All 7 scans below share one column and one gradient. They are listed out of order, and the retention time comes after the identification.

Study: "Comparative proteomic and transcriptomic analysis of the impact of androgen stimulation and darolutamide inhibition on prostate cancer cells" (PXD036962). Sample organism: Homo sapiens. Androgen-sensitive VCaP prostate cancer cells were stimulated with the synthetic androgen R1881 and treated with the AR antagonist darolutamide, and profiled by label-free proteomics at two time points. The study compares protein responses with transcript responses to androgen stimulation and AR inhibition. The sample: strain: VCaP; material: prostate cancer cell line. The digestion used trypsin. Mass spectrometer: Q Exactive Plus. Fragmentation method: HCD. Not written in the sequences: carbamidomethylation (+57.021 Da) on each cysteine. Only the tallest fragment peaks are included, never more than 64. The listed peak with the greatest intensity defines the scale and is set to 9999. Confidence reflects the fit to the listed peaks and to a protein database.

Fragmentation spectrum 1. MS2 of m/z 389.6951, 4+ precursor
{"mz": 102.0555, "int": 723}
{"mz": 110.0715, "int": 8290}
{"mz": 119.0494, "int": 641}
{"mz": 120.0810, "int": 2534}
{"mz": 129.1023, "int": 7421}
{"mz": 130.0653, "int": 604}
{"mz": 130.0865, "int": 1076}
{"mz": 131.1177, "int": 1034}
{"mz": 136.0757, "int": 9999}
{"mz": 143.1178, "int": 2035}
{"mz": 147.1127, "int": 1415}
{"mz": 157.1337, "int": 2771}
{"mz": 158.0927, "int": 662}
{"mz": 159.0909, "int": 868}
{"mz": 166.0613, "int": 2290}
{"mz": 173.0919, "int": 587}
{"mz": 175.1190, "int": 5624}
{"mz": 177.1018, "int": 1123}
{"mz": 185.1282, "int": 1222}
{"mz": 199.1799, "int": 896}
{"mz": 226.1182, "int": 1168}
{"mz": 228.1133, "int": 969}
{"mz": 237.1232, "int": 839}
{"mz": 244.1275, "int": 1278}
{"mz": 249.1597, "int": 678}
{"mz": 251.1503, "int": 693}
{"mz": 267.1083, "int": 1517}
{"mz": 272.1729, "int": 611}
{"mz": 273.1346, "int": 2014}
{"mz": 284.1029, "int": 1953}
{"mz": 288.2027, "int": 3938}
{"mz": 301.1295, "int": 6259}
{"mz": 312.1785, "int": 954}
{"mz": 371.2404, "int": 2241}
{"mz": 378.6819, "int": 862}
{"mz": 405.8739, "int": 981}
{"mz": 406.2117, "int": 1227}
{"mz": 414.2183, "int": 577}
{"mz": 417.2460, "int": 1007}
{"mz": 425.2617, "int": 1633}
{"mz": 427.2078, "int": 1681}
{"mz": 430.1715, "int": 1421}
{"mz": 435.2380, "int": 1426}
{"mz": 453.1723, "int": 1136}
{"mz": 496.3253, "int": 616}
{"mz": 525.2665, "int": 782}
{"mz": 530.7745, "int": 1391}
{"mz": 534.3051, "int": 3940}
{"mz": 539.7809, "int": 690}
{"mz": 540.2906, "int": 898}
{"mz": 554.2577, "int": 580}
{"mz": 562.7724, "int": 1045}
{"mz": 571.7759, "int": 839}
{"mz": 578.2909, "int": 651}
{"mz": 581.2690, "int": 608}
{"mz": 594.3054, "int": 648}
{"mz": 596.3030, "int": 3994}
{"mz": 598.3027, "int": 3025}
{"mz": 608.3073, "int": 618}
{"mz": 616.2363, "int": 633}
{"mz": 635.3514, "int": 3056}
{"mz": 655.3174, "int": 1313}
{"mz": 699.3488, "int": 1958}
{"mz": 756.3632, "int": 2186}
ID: LYHEADKTYM[Oxidation]LR
Confidence: high, 99%
Peak assignments:
102.06 → imm E
110.07 → imm H
136.08 → imm Y
158.09 → y_1-NH3
175.12 → y_1
249.16 → a_2
288.20 → y_2
371.24 → y_3-CH4SO
427.21 → y_10^3
430.17 → YHE internal
435.24 → y_3
453.17 → HEAD internal
534.31 → y_4-CH4SO
539.78 → y_9-CH4SO^2
562.77 → y_9-H2O^2
571.78 → y_9^2
581.27 → y_4-NH3
598.30 → y_4
635.35 → y_5-CH4SO
699.35 → y_5
RT (min): 33.1

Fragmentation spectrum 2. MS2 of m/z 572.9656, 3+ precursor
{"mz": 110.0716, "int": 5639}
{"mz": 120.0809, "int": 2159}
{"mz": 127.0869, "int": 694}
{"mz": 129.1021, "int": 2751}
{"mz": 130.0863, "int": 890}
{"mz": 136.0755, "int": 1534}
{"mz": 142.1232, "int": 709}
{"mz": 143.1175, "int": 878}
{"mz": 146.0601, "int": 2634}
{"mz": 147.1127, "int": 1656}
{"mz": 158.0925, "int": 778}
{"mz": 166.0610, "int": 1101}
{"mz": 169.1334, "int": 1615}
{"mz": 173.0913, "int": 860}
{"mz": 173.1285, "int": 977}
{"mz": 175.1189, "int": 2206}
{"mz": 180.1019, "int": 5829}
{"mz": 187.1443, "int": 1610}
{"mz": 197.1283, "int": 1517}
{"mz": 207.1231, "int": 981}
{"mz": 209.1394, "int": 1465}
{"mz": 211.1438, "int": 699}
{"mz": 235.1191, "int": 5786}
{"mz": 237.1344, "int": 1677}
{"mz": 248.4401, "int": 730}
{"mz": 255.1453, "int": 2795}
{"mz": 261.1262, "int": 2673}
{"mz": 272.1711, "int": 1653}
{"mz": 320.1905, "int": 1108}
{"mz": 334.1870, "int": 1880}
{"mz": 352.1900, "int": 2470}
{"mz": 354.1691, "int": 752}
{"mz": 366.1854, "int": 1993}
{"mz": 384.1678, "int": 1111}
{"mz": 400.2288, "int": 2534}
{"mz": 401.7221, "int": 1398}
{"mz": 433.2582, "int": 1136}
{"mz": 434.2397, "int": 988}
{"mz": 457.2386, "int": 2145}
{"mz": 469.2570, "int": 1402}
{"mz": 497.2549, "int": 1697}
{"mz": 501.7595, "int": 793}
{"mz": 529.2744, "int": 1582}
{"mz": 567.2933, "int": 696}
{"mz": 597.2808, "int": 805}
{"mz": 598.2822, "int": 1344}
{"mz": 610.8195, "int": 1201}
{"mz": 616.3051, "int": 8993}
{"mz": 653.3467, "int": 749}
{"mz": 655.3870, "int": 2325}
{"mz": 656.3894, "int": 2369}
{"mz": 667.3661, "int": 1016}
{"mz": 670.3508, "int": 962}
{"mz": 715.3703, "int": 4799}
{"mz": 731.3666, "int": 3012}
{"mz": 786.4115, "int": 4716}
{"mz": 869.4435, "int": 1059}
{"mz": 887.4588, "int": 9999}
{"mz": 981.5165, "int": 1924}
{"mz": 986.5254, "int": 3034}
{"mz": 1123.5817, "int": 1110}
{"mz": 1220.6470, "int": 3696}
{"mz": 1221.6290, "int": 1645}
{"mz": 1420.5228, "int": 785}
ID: IM[Oxidation]VHPHVTAVSEQPR
Confidence: high, 99%
Peak assignments:
110.07 → imm H
158.09 → y_1-NH3
173.09 → TA internal
175.12 → y_1
197.13 → b_2-CH4SO
207.12 → HP-CO internal
209.14 → VH-CO internal
235.12 → HP internal
237.13 → VH internal
255.15 → y_2-NH3
261.13 → b_2
272.17 → y_2
334.19 → VHP internal
366.19 → b_6^2
384.17 → M[Oxidation]VH internal
400.23 → y_3
433.26 → b_4-CH4SO
457.24 → b_8-H2O^2
469.26 → a_4
497.25 → b_4
501.76 → b_9^2
529.27 → y_4
567.29 → precursor-NH3^3
610.82 → y_11^2
616.31 → y_5
667.37 → b_6-CH4SO
670.35 → y_12-H2O^2
715.37 → y_6
731.37 → b_6
786.41 → y_7
869.44 → y_8-H2O
887.46 → y_8
986.53 → y_9
1123.58 → y_10
1220.65 → y_11
RT (min): 32.6

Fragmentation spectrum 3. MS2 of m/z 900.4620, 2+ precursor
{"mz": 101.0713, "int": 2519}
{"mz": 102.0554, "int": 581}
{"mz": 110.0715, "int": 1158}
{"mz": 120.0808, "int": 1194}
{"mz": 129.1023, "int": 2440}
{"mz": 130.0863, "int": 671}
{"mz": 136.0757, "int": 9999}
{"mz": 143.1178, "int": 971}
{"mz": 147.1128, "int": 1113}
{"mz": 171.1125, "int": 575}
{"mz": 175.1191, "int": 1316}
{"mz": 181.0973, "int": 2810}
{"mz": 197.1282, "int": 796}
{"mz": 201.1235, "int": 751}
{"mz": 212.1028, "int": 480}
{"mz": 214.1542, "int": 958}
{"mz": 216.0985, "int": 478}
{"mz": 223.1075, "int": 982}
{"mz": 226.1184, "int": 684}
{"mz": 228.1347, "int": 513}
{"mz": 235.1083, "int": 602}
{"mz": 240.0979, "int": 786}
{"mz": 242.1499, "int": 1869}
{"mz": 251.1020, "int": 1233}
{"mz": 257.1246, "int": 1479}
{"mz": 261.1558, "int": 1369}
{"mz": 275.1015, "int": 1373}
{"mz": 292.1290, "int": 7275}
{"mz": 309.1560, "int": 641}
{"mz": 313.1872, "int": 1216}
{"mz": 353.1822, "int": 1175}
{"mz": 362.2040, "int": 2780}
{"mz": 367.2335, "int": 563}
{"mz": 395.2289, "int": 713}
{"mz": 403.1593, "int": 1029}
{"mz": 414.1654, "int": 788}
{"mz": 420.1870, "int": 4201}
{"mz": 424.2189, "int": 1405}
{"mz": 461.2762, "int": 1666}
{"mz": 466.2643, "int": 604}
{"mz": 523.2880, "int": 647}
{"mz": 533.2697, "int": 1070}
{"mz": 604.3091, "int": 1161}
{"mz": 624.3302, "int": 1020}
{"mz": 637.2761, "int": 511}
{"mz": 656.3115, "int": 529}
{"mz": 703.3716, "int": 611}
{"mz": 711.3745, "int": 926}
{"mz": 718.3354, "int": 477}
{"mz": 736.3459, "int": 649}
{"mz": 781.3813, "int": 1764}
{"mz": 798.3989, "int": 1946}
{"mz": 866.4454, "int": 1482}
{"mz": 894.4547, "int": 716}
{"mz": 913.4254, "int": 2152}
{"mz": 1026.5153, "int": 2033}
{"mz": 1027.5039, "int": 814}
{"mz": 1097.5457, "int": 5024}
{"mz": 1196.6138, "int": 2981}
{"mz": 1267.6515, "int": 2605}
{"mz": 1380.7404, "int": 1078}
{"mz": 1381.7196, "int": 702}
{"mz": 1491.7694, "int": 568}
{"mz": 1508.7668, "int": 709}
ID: YQQLAVALDSSYVTNK
Confidence: high, 99%
Peak assignments:
101.07 → imm Q
129.10 → y_1-H2O
130.09 → y_1-NH3
136.08 → imm Y
143.12 → AV-CO internal
147.11 → y_1
171.11 → AV internal
201.12 → VT internal
214.15 → QL-CO internal
216.10 → TN internal
223.11 → SY-CO internal
242.15 → QL internal
251.10 → SY internal
257.12 → QQ internal
261.16 → y_2
275.10 → b_2-NH3
292.13 → b_2
313.19 → QLA internal
362.20 → y_3
403.16 → b_3-NH3
420.19 → b_3
461.28 → y_4
533.27 → b_4
604.31 → b_5
624.33 → y_5
703.37 → b_6
798.40 → y_7
913.43 → y_8
1026.52 → y_9
1097.55 → y_10
1196.61 → y_11
1267.65 → y_12
1380.74 → y_13
1491.77 → y_14-NH3
RT (min): 62.8

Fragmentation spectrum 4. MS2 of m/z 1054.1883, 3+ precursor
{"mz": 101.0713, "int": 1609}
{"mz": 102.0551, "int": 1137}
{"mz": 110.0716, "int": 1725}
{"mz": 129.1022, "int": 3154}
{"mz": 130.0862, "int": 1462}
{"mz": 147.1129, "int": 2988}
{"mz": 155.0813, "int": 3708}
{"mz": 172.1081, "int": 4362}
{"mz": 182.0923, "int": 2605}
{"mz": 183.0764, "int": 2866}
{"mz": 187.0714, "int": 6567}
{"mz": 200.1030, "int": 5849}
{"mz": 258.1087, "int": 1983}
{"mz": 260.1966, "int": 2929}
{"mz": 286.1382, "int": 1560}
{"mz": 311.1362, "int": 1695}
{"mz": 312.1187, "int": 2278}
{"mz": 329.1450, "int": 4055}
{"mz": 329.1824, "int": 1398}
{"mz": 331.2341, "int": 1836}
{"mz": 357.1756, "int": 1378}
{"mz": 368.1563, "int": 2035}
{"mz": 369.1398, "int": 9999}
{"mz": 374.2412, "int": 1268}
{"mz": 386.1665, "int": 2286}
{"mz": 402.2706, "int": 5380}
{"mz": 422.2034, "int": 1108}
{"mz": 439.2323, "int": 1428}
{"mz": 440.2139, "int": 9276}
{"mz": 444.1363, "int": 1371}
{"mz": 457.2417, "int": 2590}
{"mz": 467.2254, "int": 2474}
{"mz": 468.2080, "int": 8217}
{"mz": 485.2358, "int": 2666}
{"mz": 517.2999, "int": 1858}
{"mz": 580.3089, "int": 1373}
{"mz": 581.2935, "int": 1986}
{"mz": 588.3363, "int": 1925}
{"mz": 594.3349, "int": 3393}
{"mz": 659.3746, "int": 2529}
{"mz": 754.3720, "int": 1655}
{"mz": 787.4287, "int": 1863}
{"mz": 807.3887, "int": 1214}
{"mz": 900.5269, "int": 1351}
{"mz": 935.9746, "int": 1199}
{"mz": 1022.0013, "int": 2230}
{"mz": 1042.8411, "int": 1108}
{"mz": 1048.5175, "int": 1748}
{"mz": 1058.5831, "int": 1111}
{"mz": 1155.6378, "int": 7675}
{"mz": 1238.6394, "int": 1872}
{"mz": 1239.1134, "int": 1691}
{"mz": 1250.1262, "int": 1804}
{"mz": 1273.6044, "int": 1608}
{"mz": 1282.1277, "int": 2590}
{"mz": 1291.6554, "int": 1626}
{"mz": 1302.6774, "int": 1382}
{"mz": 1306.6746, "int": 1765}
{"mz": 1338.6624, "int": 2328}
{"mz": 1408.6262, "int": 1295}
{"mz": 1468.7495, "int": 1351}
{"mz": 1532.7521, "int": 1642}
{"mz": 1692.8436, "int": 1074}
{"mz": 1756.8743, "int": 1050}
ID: QAEGVLSSQEYVLSHTEM[Oxidation]PGTLQAADAAIK
Confidence: high, 99%
Peak assignments:
101.07 → a_1
102.06 → imm E
110.07 → imm H
129.10 → y_1-H2O
130.09 → y_1-NH3
147.11 → y_1
155.08 → PG internal
172.11 → a_2
182.09 → b_2-H2O
183.08 → b_2-NH3
187.07 → EG internal
200.10 → b_2
258.11 → QE internal
260.20 → y_2
286.14 → EGV internal
311.14 → b_3-H2O
312.12 → b_3-NH3
329.15 → b_3
331.23 → y_3
357.18 → AEGV internal
368.16 → b_4-H2O
369.14 → b_4-NH3
386.17 → b_4
402.27 → y_4
439.23 → LSHT internal
457.24 → a_5
467.23 → b_5-H2O
468.21 → b_5-NH3
485.24 → b_5
517.30 → y_5
580.31 → b_6-H2O
581.29 → b_6-NH3
588.34 → y_6
659.37 → y_7
754.37 → b_8-H2O
787.43 → y_8
1048.52 → precursor-NH3^3
1058.58 → y_11
1155.64 → y_12
1250.13 → y_24-CH4SO^2
1273.60 → b_12-H2O
1282.13 → y_24^2
1302.68 → y_13
1338.66 → y_25^2
1532.75 → y_15
RT (min): 67.7

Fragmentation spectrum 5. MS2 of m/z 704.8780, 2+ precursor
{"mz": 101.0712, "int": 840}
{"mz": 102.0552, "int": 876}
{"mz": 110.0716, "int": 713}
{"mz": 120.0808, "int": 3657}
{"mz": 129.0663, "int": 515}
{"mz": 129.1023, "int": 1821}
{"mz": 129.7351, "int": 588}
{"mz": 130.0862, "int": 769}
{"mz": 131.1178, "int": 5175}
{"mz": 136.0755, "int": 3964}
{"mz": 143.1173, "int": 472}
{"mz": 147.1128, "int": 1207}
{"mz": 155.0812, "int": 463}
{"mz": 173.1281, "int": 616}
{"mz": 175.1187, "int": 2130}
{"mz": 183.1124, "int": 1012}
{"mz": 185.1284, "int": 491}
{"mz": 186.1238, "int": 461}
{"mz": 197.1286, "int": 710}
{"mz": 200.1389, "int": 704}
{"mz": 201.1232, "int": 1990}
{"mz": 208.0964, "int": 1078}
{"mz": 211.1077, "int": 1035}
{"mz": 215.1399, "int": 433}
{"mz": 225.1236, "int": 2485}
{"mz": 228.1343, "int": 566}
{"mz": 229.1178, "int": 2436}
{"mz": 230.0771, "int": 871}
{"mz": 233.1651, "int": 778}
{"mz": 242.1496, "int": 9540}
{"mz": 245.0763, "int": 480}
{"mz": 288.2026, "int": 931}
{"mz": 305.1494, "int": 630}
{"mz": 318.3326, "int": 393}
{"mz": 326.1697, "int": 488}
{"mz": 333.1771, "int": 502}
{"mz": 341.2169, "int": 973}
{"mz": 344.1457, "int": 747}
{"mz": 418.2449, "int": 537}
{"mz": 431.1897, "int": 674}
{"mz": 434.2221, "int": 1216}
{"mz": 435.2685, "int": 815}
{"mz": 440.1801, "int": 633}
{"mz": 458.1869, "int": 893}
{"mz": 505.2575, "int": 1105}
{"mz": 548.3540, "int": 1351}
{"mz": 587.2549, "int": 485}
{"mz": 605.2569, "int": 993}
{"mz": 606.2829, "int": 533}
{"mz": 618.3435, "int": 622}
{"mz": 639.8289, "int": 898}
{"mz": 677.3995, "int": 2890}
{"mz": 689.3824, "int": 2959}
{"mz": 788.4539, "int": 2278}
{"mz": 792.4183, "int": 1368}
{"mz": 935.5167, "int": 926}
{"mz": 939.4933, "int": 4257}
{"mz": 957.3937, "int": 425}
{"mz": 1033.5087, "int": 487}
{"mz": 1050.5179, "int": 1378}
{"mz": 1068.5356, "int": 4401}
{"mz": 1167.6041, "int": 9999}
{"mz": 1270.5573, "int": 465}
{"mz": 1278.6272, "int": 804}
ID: LQVEFDELFLR
Confidence: high, 99%
Peak assignments:
101.07 → imm Q
102.06 → imm E
120.08 → imm F
175.12 → y_1
200.14 → QV-CO internal
201.12 → VE-CO internal
211.11 → VE-H2O internal
225.12 → b_2-NH3
228.13 → QV internal
229.12 → VE internal
242.15 → b_2
245.08 → DE internal
288.20 → y_2
341.22 → b_3
418.24 → y_3-NH3
435.27 → y_3
548.35 → y_4
677.40 → y_5
792.42 → y_6
939.49 → y_7
1050.52 → y_8-H2O
1068.54 → y_8
1167.60 → y_9
1278.63 → y_10-NH3
RT (min): 90.1

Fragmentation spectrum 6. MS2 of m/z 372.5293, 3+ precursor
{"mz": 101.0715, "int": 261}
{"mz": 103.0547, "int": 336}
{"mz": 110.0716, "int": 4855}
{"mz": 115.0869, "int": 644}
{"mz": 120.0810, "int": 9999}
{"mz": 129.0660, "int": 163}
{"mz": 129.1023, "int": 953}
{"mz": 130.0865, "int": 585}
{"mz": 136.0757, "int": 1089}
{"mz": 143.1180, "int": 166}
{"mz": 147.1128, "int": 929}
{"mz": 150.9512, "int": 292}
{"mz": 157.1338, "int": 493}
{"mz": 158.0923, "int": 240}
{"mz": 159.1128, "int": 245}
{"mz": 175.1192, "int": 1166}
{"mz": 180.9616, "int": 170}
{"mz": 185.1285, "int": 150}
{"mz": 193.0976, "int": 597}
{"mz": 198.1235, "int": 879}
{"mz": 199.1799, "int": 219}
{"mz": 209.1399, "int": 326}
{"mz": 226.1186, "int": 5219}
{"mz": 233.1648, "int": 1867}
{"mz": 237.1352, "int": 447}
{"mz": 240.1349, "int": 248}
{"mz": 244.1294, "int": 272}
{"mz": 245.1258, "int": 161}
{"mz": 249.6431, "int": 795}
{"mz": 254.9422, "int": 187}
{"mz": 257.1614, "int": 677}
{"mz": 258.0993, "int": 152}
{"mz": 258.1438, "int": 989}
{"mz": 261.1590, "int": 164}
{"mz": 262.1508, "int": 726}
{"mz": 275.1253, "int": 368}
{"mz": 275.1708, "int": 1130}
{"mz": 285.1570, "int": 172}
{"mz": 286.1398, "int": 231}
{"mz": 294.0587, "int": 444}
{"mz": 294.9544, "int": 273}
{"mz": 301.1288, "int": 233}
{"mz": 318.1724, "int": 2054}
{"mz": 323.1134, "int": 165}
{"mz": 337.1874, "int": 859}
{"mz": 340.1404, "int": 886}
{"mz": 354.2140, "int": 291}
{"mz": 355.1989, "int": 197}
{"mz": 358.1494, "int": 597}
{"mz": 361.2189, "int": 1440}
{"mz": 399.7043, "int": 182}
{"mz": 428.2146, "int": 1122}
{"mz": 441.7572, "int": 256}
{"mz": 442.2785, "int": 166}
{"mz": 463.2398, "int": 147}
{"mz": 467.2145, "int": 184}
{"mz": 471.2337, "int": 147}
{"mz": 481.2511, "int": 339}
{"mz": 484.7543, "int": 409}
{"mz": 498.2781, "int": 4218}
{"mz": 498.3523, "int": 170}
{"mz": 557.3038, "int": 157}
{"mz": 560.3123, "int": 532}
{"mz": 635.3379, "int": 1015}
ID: FLGYHHVSR
Confidence: high, 99%
Peak assignments:
110.07 → imm H
120.08 → imm F
136.08 → imm Y
158.09 → y_1-NH3
175.12 → y_1
209.14 → HV-CO internal
233.16 → a_2
237.14 → HV internal
245.13 → y_2-NH3
249.64 → y_4^2
261.16 → b_2
262.15 → y_2
275.13 → HH internal
301.13 → YH internal
318.17 → y_5^2
358.15 → GYH internal
361.22 → y_3
399.70 → y_6^2
428.21 → y_7^2
471.23 → b_8^2
484.75 → y_8^2
498.28 → y_4
635.34 → y_5
RT (min): 28.7

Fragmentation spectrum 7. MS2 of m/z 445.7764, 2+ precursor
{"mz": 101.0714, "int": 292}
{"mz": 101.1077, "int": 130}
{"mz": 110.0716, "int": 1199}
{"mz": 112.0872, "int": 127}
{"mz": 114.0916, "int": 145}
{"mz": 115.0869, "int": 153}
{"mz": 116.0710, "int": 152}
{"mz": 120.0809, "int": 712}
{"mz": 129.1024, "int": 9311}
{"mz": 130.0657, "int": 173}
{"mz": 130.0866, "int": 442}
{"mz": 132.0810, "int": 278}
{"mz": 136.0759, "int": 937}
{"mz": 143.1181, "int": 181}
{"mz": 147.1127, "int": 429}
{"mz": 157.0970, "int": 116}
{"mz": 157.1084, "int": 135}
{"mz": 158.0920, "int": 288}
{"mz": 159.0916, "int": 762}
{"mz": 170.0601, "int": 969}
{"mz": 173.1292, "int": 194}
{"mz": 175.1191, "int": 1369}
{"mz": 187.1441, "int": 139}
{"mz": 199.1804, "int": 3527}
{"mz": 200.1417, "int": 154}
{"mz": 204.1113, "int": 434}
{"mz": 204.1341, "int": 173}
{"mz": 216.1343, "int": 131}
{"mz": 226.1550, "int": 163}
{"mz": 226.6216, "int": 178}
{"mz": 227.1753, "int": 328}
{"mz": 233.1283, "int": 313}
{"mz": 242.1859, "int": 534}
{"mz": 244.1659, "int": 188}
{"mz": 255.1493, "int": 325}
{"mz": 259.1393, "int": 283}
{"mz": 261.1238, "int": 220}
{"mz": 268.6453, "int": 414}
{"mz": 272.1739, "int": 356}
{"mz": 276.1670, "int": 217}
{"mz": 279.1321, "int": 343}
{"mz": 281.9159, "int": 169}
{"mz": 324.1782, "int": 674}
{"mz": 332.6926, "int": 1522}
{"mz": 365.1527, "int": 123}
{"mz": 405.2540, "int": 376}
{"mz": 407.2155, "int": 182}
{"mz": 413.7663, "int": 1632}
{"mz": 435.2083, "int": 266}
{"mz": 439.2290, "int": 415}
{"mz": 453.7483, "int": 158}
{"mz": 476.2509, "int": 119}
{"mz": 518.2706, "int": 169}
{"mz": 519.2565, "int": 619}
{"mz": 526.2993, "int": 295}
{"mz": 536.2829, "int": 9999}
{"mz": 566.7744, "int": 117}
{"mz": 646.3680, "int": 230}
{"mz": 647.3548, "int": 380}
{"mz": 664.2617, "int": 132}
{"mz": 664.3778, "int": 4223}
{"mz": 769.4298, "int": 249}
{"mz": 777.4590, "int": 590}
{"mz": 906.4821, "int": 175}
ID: LIKPYTR
Confidence: high, 99%
Peak assignments:
101.11 → imm K
112.09 → imm R-NH3
136.08 → imm Y
157.11 → y_1-H2O
158.09 → y_1-NH3
175.12 → y_1
199.18 → a_2
226.16 → KP internal
227.18 → b_2
233.13 → PY-CO internal
242.19 → IK internal
259.14 → y_2-NH3
261.12 → PY internal
268.65 → y_4^2
276.17 → y_2
324.18 → y_5-NH3^2
332.69 → y_5^2
439.23 → y_3
518.27 → y_4-H2O
519.26 → y_4-NH3
536.28 → y_4
646.37 → y_5-H2O
647.35 → y_5-NH3
664.38 → y_5
777.46 → y_6
RT (min): 28.1